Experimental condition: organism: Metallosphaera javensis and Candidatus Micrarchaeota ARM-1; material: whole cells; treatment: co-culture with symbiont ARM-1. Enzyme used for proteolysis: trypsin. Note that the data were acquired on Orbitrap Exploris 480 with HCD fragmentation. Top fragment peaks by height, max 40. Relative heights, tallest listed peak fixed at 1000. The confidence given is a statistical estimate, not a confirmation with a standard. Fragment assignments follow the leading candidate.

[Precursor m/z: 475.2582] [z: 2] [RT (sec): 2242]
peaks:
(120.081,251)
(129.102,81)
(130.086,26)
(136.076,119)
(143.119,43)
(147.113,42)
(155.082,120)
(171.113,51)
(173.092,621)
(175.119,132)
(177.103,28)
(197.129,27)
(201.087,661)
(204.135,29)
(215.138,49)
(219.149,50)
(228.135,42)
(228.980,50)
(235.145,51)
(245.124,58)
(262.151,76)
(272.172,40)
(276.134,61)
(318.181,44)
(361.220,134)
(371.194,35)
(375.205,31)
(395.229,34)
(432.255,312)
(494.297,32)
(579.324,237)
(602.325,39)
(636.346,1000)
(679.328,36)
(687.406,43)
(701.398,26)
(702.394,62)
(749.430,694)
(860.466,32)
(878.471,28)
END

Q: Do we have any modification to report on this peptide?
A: No.

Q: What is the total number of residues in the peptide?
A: Length: 9 residues.

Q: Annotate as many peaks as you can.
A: 175.119 -> y1 +R, 262.151 -> y2 +S, 361.220 -> y3 +V, 432.255 -> y4 +A, 579.324 -> y5 +F, 636.346 -> y6 +G, 749.430 -> y7 +L, 878.471 -> y8 +E, 201.087 -> b2 +AE, 371.194 -> b4 +LG, 245.124 -> y2-NH3, 860.466 -> y8-H2O, 173.092 -> a2, 143.119 -> int LG-CO, 171.113 -> int LG, 276.134 -> int GFA, 318.181 -> int LGF, 375.205 -> int GFAV, 120.081 -> imm. F

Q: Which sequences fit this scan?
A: AELGFAVSR (99%)

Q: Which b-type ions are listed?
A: b2 and b4.